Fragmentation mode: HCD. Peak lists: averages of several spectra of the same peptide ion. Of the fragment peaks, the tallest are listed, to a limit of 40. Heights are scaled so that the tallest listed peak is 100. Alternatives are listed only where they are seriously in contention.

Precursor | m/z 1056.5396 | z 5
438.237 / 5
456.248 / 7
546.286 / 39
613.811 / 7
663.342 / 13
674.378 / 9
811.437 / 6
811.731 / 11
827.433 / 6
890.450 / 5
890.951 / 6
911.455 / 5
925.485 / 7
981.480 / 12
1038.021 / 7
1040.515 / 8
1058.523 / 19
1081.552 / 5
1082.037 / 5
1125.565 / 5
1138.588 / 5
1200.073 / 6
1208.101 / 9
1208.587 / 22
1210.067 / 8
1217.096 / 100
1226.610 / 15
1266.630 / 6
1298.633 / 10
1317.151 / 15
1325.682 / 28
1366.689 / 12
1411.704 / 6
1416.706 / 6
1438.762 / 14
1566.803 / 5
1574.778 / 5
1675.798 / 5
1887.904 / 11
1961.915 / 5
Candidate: SGALTSGVHTFPAVLQSSGLYSLSSVVTVPSSSLGTQTYIC(+57.02)NVNHKPSNTK
Reliability: high
Also possible: none
Modified residues: carbamidomethylation on C41 | Molecular formula: C230H369N63O77S | Calculated mass: 5277.6616 Da | Explained intensity: 92% | Cleavages seen: 23 of 50
Explained peaks:
- 546.286: y5
- 674.378: y6
- 811.437: y7
- 925.485: y8
- 1138.588: y10
- 1298.633: y11
- 1411.704: y12
- 1574.778: y13
- 1675.798: y14
- 1961.915: y17
- 981.480: y17^2
- 1038.021: y18^2
- 1081.552: y19^2
- 1217.096: y22^2
- 811.731: y22^3
- 1266.630: y23^2
- 1317.151: y24^2
- 1366.689: y25^2
- 911.455: b10
- 1058.523: b11
- 1226.610: b13
- 613.811: b13^2
- 1325.682: b14
- 663.342: b14^2
- 1438.762: b15
- 1566.803: b16
- 827.433: b17^2
- 1887.904: y16-NH3
- 1208.101: y22-H2O^2
- 1040.515: b11-H2O
- 1208.587: b13-H2O
- 890.450: b19-H2O^2
- 890.951: b19-NH3^2
- 1082.037: y19^2 isotope